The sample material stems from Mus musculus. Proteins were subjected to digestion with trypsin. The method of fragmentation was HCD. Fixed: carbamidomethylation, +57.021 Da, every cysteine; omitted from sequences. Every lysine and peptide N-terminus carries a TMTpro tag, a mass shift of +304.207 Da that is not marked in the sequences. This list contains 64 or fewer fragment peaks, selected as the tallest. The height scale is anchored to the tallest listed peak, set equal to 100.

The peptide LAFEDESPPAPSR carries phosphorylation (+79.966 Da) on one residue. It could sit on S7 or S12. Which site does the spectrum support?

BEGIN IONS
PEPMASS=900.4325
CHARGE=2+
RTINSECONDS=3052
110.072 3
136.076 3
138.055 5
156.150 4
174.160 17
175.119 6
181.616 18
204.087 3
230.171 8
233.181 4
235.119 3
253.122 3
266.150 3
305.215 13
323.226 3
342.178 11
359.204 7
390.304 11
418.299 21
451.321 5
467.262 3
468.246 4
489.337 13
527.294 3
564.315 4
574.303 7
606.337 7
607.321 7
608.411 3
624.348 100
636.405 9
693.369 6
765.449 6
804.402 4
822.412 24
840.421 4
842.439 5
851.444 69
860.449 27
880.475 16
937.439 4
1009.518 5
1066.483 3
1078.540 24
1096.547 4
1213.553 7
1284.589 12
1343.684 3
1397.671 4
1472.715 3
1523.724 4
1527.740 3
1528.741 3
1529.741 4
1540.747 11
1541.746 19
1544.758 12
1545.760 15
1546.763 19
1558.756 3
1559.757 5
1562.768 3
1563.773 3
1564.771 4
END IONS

LAFEDES(ph)PPAPSR, modified at S7. y3 at 359.204, y5 at 527.294 and y6 at 624.348 can be matched with the modification on S7, but not with it on S12.

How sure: very strong, 99%
Peaks accounted for: y1 = 175.119 | internal PPA = 266.150 | whole tag = 305.215 | y3-17 = 342.178 | y3 = 359.204 | a1 = 390.304 | b1 = 418.299 | b2 = 489.337 | y5 = 527.294 | y6-18 = 606.337 | y6-17 = 607.321 | a3 = 608.411 | y6 = 624.348 | b3 = 636.405 | y7-98 = 693.369 | b4 = 765.449 | y8-98 = 822.412 | precursor-98^2+ = 851.444 | b5 = 880.475 | y9-98 = 937.439 | b6 = 1009.518 | y10-98 = 1066.483 | b7-98 = 1078.540 | y11-98 = 1213.553 | y12-98 = 1284.589 | b10-98 = 1343.684